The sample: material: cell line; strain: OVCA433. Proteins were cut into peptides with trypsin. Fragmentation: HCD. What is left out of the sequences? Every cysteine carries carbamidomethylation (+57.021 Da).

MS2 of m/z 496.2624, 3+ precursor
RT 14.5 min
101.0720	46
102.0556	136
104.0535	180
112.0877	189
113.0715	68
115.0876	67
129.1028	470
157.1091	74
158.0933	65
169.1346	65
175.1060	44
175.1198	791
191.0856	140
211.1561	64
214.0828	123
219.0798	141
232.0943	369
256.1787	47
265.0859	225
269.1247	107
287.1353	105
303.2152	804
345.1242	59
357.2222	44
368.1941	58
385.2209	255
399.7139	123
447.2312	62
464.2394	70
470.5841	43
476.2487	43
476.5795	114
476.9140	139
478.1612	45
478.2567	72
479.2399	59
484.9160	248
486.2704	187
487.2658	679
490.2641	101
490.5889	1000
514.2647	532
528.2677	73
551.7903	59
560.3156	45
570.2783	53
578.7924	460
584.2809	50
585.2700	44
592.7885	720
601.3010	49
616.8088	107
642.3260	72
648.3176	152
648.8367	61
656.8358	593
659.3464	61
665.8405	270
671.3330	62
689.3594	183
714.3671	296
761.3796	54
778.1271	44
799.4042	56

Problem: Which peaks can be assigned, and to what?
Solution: imm(Q) 101.0720, imm(E) 102.0556, imm(R-NH3) 112.0877, y1-H2O 157.1091, y1-NH3 158.0933, y1 175.1198, b2 256.1787, y2 303.2152, a3 357.2222, b3-NH3 368.1941, b3 385.2209, b6 2+ 399.7139, b7 2+ 464.2394, y7-H2O 2+ 478.2567, a4 486.2704, y7 2+ 487.2658, p-H2O 3+ 490.2641, p-NH3 3+ 490.5889, b4 514.2647, b8 2+ 528.2677, y8 2+ 551.7903, y4 560.3156, b9-NH3 2+ 584.2809, b9 2+ 592.7885, b5 642.3260, b10-NH3 2+ 648.3176, b10 2+ 656.8358, y10 2+ 665.8405, y5 689.3594

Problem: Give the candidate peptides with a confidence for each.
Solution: RVEEQREQEKR (prob. 99%)

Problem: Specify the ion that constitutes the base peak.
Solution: Ion: p-NH3 3+. m/z: 490.5889. Corresponds to the whole peptide after loss of ammonia.

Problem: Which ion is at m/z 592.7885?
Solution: That's b9 2+ at m/z 592.7885, in other words the first 9 residues (RVEEQREQE), charge 2+.

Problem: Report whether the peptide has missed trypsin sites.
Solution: 3 left uncut: after R1, R6 and K10.

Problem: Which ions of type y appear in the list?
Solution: y1, y2, y4, y5, y7, y8 and y10.